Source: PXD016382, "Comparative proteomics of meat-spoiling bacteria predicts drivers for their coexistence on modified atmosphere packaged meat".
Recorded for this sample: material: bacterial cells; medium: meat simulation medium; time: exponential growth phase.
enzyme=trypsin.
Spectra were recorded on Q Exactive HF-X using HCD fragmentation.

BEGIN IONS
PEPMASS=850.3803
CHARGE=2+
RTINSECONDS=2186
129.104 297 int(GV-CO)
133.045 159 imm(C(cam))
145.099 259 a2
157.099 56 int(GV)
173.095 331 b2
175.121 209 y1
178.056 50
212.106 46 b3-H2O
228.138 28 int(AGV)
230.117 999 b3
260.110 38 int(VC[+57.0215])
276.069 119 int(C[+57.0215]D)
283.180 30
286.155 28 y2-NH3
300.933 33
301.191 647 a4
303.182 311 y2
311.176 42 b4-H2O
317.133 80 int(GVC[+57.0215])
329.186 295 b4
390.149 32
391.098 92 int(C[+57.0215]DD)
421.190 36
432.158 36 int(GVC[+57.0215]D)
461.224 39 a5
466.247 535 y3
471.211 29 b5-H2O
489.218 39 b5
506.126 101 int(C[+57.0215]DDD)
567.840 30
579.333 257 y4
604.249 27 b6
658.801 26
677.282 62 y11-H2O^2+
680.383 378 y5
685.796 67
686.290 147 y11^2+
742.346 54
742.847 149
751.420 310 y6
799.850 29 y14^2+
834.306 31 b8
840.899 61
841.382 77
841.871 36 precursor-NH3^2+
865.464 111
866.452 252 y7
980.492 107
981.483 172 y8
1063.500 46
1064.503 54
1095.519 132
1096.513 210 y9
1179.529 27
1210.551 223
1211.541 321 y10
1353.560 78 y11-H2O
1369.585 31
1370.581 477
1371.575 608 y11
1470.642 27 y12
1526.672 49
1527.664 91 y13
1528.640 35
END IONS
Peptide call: TAGVC[+57.0215]DDDN[+0.9840]ATLYQR (prob. 90%) / TAGVC[+57.0215]DDDNATLYQR isolated at M+1 (prob. 5%)
Chemical formula: C68H106N20O29S; Calculated monoisotopic mass: 1698.7155 Da; Mass error: +17.9 ppm; Intensity explained: 80%; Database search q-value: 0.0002; Source protein: Adenylate kinase (adk, A0A1D2KD15); Organism: Brochothrix thermosphacta; Measured neutral mass: 1698.746 Da